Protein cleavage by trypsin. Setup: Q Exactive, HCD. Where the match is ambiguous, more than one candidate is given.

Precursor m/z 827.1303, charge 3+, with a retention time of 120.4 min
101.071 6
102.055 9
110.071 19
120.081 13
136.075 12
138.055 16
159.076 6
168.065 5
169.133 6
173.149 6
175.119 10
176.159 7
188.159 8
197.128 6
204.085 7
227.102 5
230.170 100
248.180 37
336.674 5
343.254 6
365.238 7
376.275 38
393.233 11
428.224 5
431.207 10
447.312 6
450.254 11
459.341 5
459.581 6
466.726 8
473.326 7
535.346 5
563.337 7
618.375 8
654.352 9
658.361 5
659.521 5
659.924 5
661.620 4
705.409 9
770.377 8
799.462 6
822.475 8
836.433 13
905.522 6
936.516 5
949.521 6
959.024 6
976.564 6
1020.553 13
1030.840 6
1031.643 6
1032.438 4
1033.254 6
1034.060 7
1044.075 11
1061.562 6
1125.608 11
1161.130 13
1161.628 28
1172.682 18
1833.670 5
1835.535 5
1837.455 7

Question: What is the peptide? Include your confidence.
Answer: (tmt)-YGISGELAMRPVASLSGGQK(tmt), secure, 99%

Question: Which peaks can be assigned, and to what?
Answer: [(101.071, "Q immonium"), (102.055, "E immonium"), (136.075, "Y immonium"), (230.170, "whole tag"), (365.238, "a1"), (376.275, "y1"), (393.233, "b1"), (450.254, "b2"), (535.346, "a3"), (563.337, "b3"), (618.375, "y4"), (654.352, "b10²⁺"), (705.409, "y5"), (822.475, "y14²⁺"), (836.433, "b6"), (905.522, "y7"), (949.521, "b7"), (959.024, "y17²⁺"), (976.564, "y8"), (1020.553, "b8"), (1044.075, "y19²⁺"), (1172.682, "y10")]

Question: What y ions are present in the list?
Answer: y1, y4, y5, y7, y8, y10, y14, y17 and y19.